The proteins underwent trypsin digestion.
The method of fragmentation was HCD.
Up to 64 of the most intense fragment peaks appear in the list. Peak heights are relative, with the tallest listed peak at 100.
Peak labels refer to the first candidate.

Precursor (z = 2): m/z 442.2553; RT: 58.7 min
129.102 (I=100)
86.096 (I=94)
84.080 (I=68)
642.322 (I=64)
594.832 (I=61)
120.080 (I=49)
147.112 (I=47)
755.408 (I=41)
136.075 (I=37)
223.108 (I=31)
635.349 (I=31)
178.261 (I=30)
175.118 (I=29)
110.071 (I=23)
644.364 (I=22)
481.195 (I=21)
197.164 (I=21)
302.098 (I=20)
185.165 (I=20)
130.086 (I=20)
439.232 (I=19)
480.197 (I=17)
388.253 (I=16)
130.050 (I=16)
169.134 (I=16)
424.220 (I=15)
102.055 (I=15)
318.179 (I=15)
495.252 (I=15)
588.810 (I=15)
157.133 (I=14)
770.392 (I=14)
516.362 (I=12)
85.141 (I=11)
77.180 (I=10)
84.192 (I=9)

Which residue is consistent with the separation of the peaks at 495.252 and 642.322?
The gap amounts to 147.070; the matching residue is phenylalanine (F) at residue mass 147.068.

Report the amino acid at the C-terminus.
Lysine (K)

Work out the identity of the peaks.
immonium K-NH3 (84.080) | immonium L/I (86.096) | immonium F (120.080) | y1-H2O (129.102) | y1-NH3 (130.086) | immonium Y (136.075) | y1 (147.112) | y3 (424.220) | y4 (495.252) | y5 (642.322) | y6 (755.408)

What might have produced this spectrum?
KLFANYK
How sure: very high

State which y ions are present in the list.
y1, y3, y4, y5 and y6.